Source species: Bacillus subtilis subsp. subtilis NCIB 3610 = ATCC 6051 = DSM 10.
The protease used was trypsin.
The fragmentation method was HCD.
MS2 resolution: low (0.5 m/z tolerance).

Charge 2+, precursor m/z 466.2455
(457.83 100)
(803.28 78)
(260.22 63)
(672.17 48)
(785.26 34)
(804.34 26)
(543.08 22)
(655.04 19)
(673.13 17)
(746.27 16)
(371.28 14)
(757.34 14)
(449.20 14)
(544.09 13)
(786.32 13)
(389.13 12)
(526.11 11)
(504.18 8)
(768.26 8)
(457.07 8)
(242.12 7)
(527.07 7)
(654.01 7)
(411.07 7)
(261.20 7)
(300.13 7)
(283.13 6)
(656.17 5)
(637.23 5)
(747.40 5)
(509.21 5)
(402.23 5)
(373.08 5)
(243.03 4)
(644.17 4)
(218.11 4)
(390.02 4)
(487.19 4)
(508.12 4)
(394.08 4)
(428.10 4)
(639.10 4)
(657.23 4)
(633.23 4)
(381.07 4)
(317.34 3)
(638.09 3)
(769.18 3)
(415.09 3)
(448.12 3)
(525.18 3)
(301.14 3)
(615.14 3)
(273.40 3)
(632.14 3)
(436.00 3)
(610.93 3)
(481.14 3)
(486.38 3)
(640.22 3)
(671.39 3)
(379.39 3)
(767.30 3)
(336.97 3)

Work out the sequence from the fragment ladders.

Neutral mass 930.476 Da (precursor m/z 466.2455, 2+).

Take water plus a proton (19.018) as the start and read the y series from the C-terminus:
y2 260.22: +241.20 = possibly K/Q + L/I (order not shown)
y3 389.13: +128.91 = E
y4 504.18: +115.05 = D
y5 632.14: +127.96 = K/Q
y6 746.27: +114.13 = N
y7 803.28: +57.01 = G
End of the y ladder to MH+: 128.20 = K/Q

b ladder from the N-terminus, baseline proton = 1.007:
b(n) 300.13: +299.12 = possibly L/I + W (order not shown)
b(n) 428.10: +127.97 = K/Q
b(n) 543.08: +114.98 = D
b(n) 672.17: +129.09 = E
b(n) 785.26: +113.09 = L/I
Step from the final b ion to the whole peptide (MH+ - H2O): 128.21 = K/Q

The matching peptide is KGNQDEIK; 930.477 Da is its calculated mass. The mass differences alone cannot distinguish L from I or K from Q.

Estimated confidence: firm
Marked peaks: 242.12 [y2-H2O], 260.22 [y2], 283.13 [b3-NH3], 300.13 [b3], 389.13 [y3], 390.02 [y3 13C], 411.07 [b4-NH3], 428.10 [b4], 504.18 [y4], 525.18 [b5-H2O], 526.11 [b5-NH3], 543.08 [b5], 632.14 [y5], 672.17 [b6], 673.13 [b6 13C], 746.27 [y6], 747.40 [y6 13C], 767.30 [b7-H2O], 768.26 [b7-NH3], 769.18 [b7-NH3 13C], 785.26 [b7], 786.32 [b7 13C], 803.28 [y7], 804.34 [y7 13C]